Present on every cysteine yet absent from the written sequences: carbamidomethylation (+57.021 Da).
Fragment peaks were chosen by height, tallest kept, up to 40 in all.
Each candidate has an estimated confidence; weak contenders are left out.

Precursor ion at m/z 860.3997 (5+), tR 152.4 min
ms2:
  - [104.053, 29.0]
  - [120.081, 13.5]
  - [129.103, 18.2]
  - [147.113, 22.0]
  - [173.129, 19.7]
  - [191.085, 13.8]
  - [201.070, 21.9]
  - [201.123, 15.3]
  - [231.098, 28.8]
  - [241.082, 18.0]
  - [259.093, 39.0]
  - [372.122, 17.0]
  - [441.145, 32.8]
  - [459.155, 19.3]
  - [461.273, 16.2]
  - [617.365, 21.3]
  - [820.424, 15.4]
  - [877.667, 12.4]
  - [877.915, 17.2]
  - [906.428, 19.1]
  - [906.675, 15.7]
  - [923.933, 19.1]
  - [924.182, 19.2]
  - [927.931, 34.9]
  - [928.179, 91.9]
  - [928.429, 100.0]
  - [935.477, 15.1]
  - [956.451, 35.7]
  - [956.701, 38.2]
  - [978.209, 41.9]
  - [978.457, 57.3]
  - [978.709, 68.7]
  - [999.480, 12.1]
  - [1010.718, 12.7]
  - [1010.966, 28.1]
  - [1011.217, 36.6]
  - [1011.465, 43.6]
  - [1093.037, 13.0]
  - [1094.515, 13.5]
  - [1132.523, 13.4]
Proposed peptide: EEMSLSDLNSQDRVDHEEWEMVPRHSSWGDVGVGGSLK
Probability: 0.60
Not ruled out: anything else (0.40)
Precursor neutral mass: 4296.962 Da
Identified fragments: 259.093 = b2, 104.053 = immonium M, 231.098 = a2, 147.113 = y1, 617.365 = y7, 459.155 = b4-H2O, 129.103 = y1-H2O, 241.082 = b2-H2O, 372.122 = b3-H2O, 461.273 = y5

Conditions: Sample origin: Homo sapiens. Sample conditions: method: Q Exactive, LC-MS/MS. Enzyme: trypsin. Fragmentation used: HCD.